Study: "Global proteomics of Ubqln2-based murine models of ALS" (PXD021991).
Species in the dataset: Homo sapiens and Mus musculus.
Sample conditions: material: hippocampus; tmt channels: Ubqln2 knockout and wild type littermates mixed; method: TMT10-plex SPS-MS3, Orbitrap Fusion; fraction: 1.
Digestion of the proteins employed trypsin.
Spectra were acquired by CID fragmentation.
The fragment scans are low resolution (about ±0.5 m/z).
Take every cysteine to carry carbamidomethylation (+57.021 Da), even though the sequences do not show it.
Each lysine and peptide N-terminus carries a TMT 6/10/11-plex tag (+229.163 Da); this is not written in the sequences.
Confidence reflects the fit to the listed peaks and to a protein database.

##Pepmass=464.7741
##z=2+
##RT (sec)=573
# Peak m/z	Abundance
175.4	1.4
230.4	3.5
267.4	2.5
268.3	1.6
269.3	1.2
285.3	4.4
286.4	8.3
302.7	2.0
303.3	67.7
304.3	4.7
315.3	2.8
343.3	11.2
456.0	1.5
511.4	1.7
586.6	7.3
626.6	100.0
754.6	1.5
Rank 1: LGEPGAR, very low; alternatively LGPDAAR, very low; alternatively APLDAGR, very low
The evidence is split between these peptides.
Fragment assignments (top candidate):
| m/z | ion |
|---|---|
| 285.3 | y3-H2O |
| 286.4 | y3-NH3 |
| 303.3 | y3 |
| 315.3 | a1 |
| 343.3 | b1 |
| 586.6 | y6 |
| 626.6 | b4 |
| 754.6 | b6 |